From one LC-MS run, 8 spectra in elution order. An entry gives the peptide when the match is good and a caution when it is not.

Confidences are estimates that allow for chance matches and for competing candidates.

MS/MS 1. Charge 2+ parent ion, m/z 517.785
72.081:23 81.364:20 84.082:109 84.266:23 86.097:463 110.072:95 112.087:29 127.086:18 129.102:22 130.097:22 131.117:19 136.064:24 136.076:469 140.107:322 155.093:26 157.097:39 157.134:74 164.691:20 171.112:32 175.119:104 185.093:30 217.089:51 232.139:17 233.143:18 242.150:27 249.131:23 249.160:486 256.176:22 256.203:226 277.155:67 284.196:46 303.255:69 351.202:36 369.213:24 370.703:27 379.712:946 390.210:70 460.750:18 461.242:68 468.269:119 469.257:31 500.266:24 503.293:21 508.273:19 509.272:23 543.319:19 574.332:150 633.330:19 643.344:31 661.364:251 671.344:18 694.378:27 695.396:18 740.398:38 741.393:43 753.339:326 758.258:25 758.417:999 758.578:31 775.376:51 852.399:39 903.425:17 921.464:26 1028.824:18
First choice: IYPSK(prop)TNR
Probability correct: 0.90
Taxon: Homo sapiens
Precursor neutral mass: 1033.555 Da
Residues the ladder does not order: I1-Y2, T6-N7
Peaks accounted for:
mz,ion
86.097,immonium L/I
112.087,immonium R-17
136.076,immonium Y
157.097,internal-PS-28
175.119,y1
185.093,internal-PS
249.160,a2
277.155,b2
351.202,internal-PSK(prop)-18
369.213,internal-PSK(prop)
370.703,y6-18^2+
379.712,y6^2+
390.210,y3
461.242,b4
509.272,precursor-17^2+
574.332,y4
661.364,y5
741.393,y6-17
758.417,y6

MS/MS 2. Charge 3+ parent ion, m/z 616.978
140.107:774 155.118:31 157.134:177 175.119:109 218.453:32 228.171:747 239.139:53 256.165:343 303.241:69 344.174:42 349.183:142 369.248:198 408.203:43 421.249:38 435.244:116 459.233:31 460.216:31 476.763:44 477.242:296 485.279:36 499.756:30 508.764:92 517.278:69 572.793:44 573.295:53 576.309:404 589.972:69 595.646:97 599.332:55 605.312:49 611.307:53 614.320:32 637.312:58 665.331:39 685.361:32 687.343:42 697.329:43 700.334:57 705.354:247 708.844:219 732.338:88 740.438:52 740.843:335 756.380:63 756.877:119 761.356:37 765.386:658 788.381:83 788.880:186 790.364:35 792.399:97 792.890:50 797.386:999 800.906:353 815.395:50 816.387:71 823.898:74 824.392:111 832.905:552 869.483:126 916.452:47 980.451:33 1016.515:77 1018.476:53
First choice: K(prop)ALSRQEM(ox)QEVQSSR
Probability correct: 0.85
Taxon: Homo sapiens
Precursor neutral mass: 1847.912 Da
Residues the ladder does not order: R5-Q6
Peaks accounted for:
mz,ion
157.134,a1
175.119,y1
228.171,a2
239.139,b2-17
256.165,b2
344.174,y6-18^2+
349.183,y3
369.248,b3
408.203,y7-18^2+
435.244,b7^2+
459.233,y4-18
460.216,y4-17
477.242,y4
499.756,b8-18^2+
508.764,b8^2+
572.793,b9^2+
573.295,b9^2+ M+1
576.309,y5
595.646,precursor-64^3+
611.307,precursor-17^3+
637.312,b10^2+
665.331,y11-64^2+
687.343,y6-18
697.329,y11^2+
705.354,y6
708.844,y12-64^2+
740.438,b6
740.843,y12^2+
765.386,y13-64^2+
788.381,y13-18^2+
788.880,y13-17^2+
797.386,y13^2+
800.906,y14-64^2+
815.395,y7-18
816.387,y7-17
823.898,y14-18^2+
824.392,y14-17^2+
832.905,y14^2+
869.483,b7
916.452,y8-64
980.451,y8
1016.515,b8

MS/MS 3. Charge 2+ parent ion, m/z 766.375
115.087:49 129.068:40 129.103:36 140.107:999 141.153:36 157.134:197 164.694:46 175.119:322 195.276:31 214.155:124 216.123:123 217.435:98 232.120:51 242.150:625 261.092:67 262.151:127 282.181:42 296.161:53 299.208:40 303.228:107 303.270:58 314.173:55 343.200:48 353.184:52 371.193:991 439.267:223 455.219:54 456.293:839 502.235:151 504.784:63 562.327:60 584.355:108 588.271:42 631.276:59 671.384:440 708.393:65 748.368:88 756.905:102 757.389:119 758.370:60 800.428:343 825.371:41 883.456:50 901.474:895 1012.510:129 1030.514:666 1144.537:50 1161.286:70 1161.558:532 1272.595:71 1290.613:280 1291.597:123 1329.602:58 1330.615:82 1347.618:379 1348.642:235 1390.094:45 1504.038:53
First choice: K(prop)GEMETESQPK(prop)R
Probability correct: 0.80
Runners-up: (prop)-KGEMETESQPK(prop)R [0.05]
The fragments leave the site open.
Taxon: Homo sapiens
Precursor neutral mass: 1530.735 Da
Peaks accounted for under the best match:
mz,ion
157.134,a1
175.119,y1
214.155,a2
242.150,b2
261.092,internal-EM
282.181,internal-PK(prop)
343.200,a3
353.184,b3-18
371.193,b3
439.267,y3-17
456.293,y3
502.235,b4
584.355,y4
631.276,b5
671.384,y5
800.428,y6
883.456,y7-18
901.474,y7
1012.510,y8-18
1030.514,y8
1144.537,y9-17
1161.558,y9
1272.595,y10-18
1290.613,y10
1329.602,y11-18
1330.615,y11-18 M+1
1347.618,y11

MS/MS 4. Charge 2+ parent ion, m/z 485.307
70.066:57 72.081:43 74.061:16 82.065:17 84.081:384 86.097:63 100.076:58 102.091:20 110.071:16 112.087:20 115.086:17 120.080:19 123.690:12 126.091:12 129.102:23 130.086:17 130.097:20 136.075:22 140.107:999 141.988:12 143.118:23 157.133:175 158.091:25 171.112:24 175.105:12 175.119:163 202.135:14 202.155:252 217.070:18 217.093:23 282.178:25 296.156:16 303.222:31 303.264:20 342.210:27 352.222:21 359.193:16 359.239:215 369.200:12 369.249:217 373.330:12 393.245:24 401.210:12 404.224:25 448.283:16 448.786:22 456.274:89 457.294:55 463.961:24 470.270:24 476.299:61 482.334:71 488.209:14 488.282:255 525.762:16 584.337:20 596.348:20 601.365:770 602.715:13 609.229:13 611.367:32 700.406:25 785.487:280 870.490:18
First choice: K(prop)K(prop)LEALR
Probability correct: 0.90
Taxon: Homo sapiens
Precursor neutral mass: 968.599 Da
Residues the ladder does not order: A5-L6
Peaks accounted for:
mz,ion
86.097,immonium L/I
112.087,immonium R-17
157.133,a1
158.091,y1-17
175.119,y1
342.210,y3-17
352.222,b2-17
359.239,y3
369.249,b2
393.245,y6^2+
470.270,y4-18
476.299,precursor-18^2+
482.334,b3
488.282,y4
584.337,y5-17
601.365,y5
785.487,y6

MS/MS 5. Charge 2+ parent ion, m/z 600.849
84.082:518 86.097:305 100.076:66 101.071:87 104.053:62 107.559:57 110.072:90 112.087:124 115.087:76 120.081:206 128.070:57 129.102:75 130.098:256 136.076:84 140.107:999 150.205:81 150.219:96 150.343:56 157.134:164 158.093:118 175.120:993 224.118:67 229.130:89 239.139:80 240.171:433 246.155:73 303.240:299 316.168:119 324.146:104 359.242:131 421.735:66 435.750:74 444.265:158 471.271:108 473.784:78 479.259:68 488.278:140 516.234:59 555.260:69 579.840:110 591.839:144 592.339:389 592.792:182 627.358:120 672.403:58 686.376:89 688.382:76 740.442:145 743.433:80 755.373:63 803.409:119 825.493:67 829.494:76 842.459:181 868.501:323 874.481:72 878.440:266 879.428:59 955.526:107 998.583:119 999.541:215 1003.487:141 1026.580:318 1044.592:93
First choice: K(prop)MQLRELAR
Probability correct: 0.90
Taxon: Homo sapiens
Precursor neutral mass: 1199.683 Da
Residues the ladder does not order: K1-M2, Q3-R5
Peaks accounted for:
mz,ion
86.097,immonium L/I
101.071,immonium Q
104.053,immonium M
112.087,immonium R-17
157.134,a1
158.093,y1-17
175.120,y1
229.130,y2-17
246.155,y2
316.168,b2
359.242,y3
421.735,b6^2+
488.278,y4
591.839,precursor-18^2+
592.339,precursor-17^2+
627.358,y5-17
740.442,y6-17
842.459,b6
868.501,y7-17
955.526,b7
998.583,a8
999.541,y8-17
1026.580,b8

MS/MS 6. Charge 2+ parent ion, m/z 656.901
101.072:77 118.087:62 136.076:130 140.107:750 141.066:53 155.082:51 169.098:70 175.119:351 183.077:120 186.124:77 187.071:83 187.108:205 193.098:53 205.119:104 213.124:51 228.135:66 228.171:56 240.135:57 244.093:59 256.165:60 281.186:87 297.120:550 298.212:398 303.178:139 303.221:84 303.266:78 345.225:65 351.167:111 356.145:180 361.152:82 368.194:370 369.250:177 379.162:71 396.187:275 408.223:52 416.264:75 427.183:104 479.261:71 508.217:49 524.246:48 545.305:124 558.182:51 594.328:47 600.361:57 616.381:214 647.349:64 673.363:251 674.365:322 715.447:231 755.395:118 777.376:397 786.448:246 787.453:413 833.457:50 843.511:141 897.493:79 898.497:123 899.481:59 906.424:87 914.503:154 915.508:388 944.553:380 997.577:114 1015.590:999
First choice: LK(prop)ATQVSK(prop)GIR
Probability correct: 0.90
Precursor neutral mass: 1311.787 Da
Residues the ladder does not order: S7-K8, G9-I10
Peaks accounted for:
mz,ion
101.072,immonium Q
175.119,y1
281.186,b2-17
298.212,b2
345.225,y3
369.250,b3
600.361,y10^2+
616.381,y5
715.447,y6
843.511,y7
944.553,y8
997.577,y9-18
1015.590,y9

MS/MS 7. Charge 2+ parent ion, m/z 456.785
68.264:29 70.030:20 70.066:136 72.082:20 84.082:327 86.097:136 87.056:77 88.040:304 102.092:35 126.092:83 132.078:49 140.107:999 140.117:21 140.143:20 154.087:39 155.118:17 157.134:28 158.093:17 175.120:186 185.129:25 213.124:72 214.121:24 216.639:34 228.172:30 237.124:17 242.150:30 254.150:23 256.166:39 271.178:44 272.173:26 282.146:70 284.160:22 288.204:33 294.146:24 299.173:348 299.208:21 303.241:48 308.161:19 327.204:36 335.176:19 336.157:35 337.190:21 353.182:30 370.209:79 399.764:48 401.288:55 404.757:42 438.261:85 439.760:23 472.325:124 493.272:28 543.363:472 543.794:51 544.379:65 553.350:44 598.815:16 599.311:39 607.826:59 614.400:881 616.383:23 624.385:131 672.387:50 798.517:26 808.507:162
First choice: NK(prop)AAALLR
Probability correct: 0.90
Taxon: Homo sapiens
Precursor neutral mass: 911.555 Da
Residues the ladder does not order: none
Peaks accounted for:
mz,ion
86.097,immonium L/I
87.056,a1
157.134,internal-AL-28
158.093,y1-17
175.120,y1
185.129,internal-AL
214.121,internal-AAA
228.172,internal-K(prop)A-28
256.166,internal-K(prop)A
271.178,a2
282.146,b2-17
288.204,y2
299.173,b2
327.204,internal-K(prop)AA
353.182,b3-17
370.209,b3
399.764,y7^2+
401.288,y3
472.325,y4
543.363,y5
614.400,y6
798.517,y7

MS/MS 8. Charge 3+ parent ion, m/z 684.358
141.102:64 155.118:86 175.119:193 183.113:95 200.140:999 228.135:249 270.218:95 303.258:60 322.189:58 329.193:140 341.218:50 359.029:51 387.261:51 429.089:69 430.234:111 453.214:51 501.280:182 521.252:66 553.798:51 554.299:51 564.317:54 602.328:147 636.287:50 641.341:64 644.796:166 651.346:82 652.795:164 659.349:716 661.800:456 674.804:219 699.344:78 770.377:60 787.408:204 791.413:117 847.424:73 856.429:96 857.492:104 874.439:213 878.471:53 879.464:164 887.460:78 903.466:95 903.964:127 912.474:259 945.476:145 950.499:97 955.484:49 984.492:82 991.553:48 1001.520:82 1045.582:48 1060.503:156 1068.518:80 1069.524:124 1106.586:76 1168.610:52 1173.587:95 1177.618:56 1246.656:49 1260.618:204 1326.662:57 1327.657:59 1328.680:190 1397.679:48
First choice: NILEK(prop)HSLDASQGTATGPR
Probability correct: 0.90
Taxon: Homo sapiens
Precursor neutral mass: 2050.052 Da
Residues the ladder does not order: N1-I2, A15-T16, G17-P18
Peaks accounted for:
mz,ion
175.119,y1
200.140,a2
228.135,b2
322.189,internal-K(prop)H
329.193,y3
341.218,b3
501.280,y5
553.798,b9^2+
554.299,b9^2+ M+1
564.317,internal-LEK(prop)H
602.328,y6
641.341,y7-18
659.349,y7
699.344,y14^2+
770.377,y8-17
787.408,y8
791.413,y15^2+
856.429,y9-18
874.439,y9
878.471,b7
903.466,y17-18^2+
903.964,y17-17^2+
912.474,y17^2+
945.476,y10
991.553,b8
1060.503,y11
1106.586,b9
1173.587,y12
1177.618,b10
1246.656,b11-18
1260.618,y13
1397.679,y14

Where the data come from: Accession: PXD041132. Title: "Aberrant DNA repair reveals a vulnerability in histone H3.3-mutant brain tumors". Sample source (organism): Homo sapiens. Experimental condition: strain: U2OS; material: cells (histone gel bands from total extract). The enzyme used for digestion was trypsin. Fragmentation: HCD; instrument: Q Exactive HF.